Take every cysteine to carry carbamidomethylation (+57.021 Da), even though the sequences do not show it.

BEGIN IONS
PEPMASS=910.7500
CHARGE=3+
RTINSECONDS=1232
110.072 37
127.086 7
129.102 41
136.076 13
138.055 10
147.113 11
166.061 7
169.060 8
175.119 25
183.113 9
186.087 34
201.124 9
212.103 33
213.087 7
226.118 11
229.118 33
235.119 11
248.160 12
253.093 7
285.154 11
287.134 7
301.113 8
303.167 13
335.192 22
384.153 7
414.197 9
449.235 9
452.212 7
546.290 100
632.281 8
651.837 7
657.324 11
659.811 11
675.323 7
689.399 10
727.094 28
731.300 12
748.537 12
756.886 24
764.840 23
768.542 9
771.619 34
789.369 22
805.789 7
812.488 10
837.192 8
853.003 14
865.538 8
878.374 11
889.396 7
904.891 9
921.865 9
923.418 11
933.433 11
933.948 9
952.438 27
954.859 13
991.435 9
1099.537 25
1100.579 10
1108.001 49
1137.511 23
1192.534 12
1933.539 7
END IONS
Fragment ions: y1 = 147.11 | y2 = 248.16 | y3 = 335.19 | y4 = 449.24 | y5 = 546.29 | y6 = 675.32 | y7 = 789.37 | y8 = 952.44 | y10 = 1137.51 | y16++ = 933.43 | y19++ = 1108.00 | b2 = 229.12 | b4 = 414.20 | y1-H2O = 129.10 | y6-H2O = 657.32 | a2 = 201.12 | int. GQ = 186.09 | int. PN = 212.10 | int. PH = 235.12 | int. HD = 253.09 | int. GQT = 287.13 | int. DGQ = 301.11 | H immonium = 110.07 | Y immonium = 136.08
Best candidate: LDGQTPHDERQDSINAYNEPNSTK isolated at M+1
Match confidence: fairly confident, 90%
Could also be: none close
PTMs: none; Formula: C112H173N35O45; Share of listed intensity explained: 54%; Bond coverage: 13 of 23; Protein: SWI/SNF-related matrix-associated actin-dependent regulator of chromatin subfamily A member 5 (SMARCA5, O60264); Species: Homo sapiens

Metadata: Species: Homo sapiens. Proteome profiling of primary human dermal fibroblasts and endothelial cells stimulated with interleukin 1-beta, fractionated into secreted, cytoplasmic and nuclear proteins, to define cell type-specific inflammatory signatures. This dataset holds the nuclear protein fraction of stimulated fibroblasts only. Sample details: material: fibroblast cells; treatment: interleukin 1-beta; extract: nuclear protein fraction; method: data-dependent LC-MS/MS, Q Exactive, label-free. The protease used was trypsin. The peptide ions were fragmented by HCD.